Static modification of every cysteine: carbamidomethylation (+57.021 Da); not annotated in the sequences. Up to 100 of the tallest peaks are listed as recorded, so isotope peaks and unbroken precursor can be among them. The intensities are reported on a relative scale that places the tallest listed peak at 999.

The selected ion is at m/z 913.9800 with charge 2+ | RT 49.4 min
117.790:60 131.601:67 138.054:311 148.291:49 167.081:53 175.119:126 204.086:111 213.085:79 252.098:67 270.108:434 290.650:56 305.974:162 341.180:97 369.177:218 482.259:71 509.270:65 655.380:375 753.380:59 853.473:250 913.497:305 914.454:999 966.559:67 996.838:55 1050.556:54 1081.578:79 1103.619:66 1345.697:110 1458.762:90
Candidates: {"DPGVITYDLPTPPGEKK": "99%"}
Mods: none | Chemical formula: C83H131N19O27 | Mass error: -0.4 ppm | Backbone bonds with an ion: 8 of 16 | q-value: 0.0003 | Organism: Homo sapiens | Neutral mass: 1825.945 Da | Stretches of unproven order: D1-P2, T6-Y7, P10-T11, P12-K17
Fragment matches: y6 at 655.380 | y8 at 853.473 | y9 at 966.559 | y10 at 1081.578 | y12 at 1345.697 | y13 at 1458.762 | b2 at 213.085 | b3 at 270.108 | b4 at 369.177 | b5 at 482.259 | b3-H2O at 252.098 | a4 at 341.180 | internal PPGEK at 509.270

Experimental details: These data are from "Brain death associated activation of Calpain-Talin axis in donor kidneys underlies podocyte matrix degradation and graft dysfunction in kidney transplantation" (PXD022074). The sample comes from Homo sapiens. Recorded for this sample: run type: fraction series; material: kidney cortex biopsy, pooled; fraction: gel slice 06. Protease: trypsin. Analysis was carried out on Q Exactive HF.